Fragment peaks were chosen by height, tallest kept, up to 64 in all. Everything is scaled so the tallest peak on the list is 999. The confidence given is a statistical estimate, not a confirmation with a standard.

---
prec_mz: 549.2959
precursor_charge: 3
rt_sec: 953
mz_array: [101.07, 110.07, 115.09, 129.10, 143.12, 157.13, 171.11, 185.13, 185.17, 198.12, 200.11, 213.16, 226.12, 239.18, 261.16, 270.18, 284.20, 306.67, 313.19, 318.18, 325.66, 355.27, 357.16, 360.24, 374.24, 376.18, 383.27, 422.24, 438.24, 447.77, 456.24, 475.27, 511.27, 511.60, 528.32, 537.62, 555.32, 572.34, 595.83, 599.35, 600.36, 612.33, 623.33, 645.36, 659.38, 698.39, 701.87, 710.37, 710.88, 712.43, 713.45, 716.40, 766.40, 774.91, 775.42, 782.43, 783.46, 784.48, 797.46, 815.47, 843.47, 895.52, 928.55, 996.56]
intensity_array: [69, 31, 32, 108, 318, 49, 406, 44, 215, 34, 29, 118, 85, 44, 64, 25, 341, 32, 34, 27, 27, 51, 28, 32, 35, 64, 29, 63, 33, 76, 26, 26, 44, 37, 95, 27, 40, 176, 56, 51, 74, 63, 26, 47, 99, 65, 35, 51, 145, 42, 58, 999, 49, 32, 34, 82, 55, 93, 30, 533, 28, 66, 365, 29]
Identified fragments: 360.24 y3+ +GRK, 475.27 y4+ +D, 612.33 y5+ +H, 306.67 y5++, 782.43 y7+ +AV, 895.52 y8+ +I, 996.56 y9+ +T, 595.83 y11++ +GH, 645.36 y12++ +V, 710.88 y13++ +M, 774.91 y14++ +Q, 226.12 b2+ +PQ, 357.16 b3+ +M, 325.66 b6++ +VGH, 376.18 b7++ +T, 129.10 y1-H2O+, 701.87 y13-H2O++, 766.40 y14-NH3++, 198.12 a2+, 101.07 Imm-Q, 110.07 Imm-H, 775.42 y14++ isotope
Candidate peptides:
1. PQMVGHTIAVHDGRK [99%]
PTMs: none; Elemental formula: C70H116N24O20S; Monoisotopic mass: 1644.8518 Da; Precursor mass error: +8.5 ppm; Intensity explained: 19%; Organism: Acididesulfobacillus acetoxydans; Order not fixed by the main ion series: G5-H6, A9-V10, G13-K15

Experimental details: The sample was taken from Acididesulfobacillus acetoxydans. Experimental condition: strain: DSM 29876; material: cells; medium: anoxic basal medium with glycerol and yeast extract; time: mid-exponential phase; treatment: sulfate as electron acceptor (20 mM sulfate). The protease used was trypsin. Fragmentation: HCD; instrument: Orbitrap Exploris 480.